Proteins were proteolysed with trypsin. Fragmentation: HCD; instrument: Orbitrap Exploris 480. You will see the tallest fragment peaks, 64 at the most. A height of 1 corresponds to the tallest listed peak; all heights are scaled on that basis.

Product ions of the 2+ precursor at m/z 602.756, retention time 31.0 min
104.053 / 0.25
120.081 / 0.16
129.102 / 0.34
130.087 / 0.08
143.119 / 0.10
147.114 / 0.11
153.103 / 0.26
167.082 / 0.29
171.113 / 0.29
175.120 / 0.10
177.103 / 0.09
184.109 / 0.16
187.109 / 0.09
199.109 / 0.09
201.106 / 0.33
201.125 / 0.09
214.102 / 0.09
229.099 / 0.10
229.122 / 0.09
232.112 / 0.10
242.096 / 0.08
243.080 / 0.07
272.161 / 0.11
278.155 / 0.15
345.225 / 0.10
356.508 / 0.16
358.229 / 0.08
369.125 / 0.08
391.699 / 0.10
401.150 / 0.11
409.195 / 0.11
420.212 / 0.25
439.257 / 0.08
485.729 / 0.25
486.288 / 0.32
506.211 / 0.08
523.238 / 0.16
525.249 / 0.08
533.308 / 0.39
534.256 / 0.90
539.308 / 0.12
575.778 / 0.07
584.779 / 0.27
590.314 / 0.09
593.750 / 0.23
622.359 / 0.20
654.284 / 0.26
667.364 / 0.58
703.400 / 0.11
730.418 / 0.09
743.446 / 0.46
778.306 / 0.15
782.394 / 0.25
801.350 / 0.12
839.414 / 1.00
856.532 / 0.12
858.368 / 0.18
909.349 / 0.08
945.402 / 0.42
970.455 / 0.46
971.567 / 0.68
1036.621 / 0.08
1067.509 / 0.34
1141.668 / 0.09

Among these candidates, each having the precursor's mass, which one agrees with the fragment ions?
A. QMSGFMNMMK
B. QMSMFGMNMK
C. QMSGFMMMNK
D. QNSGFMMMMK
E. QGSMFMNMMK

Answer: A

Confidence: secure
Fragment assignments:
147.11,y1
278.16,y2
409.20,y3
523.24,y4
654.28,y5
801.35,y6
858.37,y7
945.40,y8
129.10,y1-H2O
130.09,y1-NH3
506.21,y4-NH3
242.10,b2-H2O
243.08,b2-NH3
778.31,b7-H2O
909.35,b8-H2O
232.11,a2
593.75,parent-H2O++
104.05,M immonium
120.08,F immonium